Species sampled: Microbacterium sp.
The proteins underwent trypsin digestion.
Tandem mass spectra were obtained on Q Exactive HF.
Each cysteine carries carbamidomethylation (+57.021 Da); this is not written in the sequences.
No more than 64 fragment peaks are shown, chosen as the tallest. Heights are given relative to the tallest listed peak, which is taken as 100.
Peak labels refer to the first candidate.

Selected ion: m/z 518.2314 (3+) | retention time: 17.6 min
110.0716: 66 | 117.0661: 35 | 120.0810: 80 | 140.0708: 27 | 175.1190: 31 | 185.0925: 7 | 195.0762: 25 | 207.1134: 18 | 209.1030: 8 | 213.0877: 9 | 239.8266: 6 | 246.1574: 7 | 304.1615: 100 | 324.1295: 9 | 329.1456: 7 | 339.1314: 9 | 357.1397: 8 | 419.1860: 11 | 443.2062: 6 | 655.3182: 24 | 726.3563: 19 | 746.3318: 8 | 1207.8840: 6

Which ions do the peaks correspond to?
mz,ion
175.12,y1
304.16,y2
419.19,y3
655.32,y5
726.36,y6
213.09,b2
357.14,b4
195.08,b2-H2O
339.13,b4-H2O
185.09,a2
329.15,a4
209.10,HA internal
324.13,GEH internal
110.07,imm H
120.08,imm F

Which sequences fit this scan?
[-17.0265]-QTGSFGEHAHVDER
Chance of being right: 0.99
Close rivals: none in contention

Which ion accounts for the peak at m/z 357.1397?
The annotation at m/z 357.1397 is b4, which stands for the first 4 residues (QTGS), charge 1+.